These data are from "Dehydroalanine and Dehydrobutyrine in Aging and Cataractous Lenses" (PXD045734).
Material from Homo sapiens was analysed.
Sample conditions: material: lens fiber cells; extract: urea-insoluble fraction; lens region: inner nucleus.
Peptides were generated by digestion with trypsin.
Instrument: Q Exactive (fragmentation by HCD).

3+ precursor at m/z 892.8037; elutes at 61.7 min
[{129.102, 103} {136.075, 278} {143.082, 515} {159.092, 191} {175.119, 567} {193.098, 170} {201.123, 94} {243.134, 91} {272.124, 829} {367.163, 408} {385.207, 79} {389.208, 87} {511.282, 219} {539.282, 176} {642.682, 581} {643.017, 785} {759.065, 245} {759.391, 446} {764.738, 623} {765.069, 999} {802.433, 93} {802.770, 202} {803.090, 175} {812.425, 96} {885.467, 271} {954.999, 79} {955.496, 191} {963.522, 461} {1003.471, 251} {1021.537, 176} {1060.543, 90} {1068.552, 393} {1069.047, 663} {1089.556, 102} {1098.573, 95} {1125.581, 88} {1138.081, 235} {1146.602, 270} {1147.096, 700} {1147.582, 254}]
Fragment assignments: y1+ +R at 175.119, y6++ at 389.208, y15++ at 963.522, y19++ at 1146.602, y20+++ +L at 802.433, b2+ +AA at 143.082, b3+ +E at 272.124, b4+ +L at 385.207, y18-NH3++ at 1089.556, y19-NH3++ at 1138.081, int. PPGN[Deamidated] at 367.163, imm. Y at 136.075, y20+++ isotope at 802.770, y19++ isotope at 1147.096
Putative IDs:
  AAELPPGN[Deamidated]YRLVVFELENFQGRR (confidence 85%)
Molecular formula: C121H186N34O35 | Monoisotopic mass: 2675.3820 Da | Mass error: +2.7 ppm | Matched intensity: 39% | Bonds covered: 6 of 22 | Residues whose order the peaks leave open: P5-N8, Y9-E17, N18-R22